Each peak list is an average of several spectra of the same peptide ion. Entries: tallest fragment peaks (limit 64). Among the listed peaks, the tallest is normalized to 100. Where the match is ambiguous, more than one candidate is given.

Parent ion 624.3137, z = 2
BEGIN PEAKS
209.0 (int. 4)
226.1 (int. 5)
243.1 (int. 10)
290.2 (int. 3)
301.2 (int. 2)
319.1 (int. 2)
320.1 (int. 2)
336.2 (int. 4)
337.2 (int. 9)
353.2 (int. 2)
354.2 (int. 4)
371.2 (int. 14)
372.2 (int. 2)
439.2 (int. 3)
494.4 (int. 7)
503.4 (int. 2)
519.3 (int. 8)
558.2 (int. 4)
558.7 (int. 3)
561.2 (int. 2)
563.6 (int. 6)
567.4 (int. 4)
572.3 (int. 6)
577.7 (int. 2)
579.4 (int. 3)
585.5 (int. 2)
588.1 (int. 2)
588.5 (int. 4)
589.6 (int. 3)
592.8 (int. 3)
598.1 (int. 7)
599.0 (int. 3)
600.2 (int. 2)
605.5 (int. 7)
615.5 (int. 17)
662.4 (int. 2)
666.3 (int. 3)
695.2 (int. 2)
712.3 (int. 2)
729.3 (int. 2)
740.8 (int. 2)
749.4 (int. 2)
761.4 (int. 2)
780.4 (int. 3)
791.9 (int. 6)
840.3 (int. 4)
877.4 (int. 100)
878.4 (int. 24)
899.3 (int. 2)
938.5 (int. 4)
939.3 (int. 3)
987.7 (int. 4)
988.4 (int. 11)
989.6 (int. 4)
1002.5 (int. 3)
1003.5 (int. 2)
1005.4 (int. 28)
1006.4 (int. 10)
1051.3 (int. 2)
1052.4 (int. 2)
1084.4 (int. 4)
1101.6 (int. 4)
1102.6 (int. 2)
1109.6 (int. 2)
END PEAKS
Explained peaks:
y4	519.3
y5 +F	666.3
y6 +N	780.4
y7 +P	877.4
y7(2+)	439.2
y8 +Q	1005.4
y8(2+)	503.4
y9(2+) +Q	567.4
b2 +NQ	243.1
b3 +Q	371.2
b6 +PNF	729.3
b8 +C(+57.02)I	1002.5
b9 +V	1101.6
y8-17	988.4
b2-17	226.1
b3-18	353.2
b3-17	354.2
b6-17	712.3
b9-17	1084.4
prec-18(2+)	615.5
b3 13C	372.2
y7 13C	878.4
y8-17 13C	989.6
b8 13C	1003.5
y8 13C	1006.4
b9 13C	1102.6
Suggested sequence: NQQPNFC(+57.02)IVK [0.99]
Modifications: carbamidomethylation on C7; Formula: C54H86N16O16S; Calculated monoisotopic mass: 1246.6128 Da; Source protein: Probable proline dehydrogenase, mitochondrial (SPCC70.03c, O74524); Residues: 439-448

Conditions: Derived from Schizosaccharomyces pombe. Spectra were acquired by CID fragmentation. Fragment masses are of low resolution, good to about 0.5 m/z.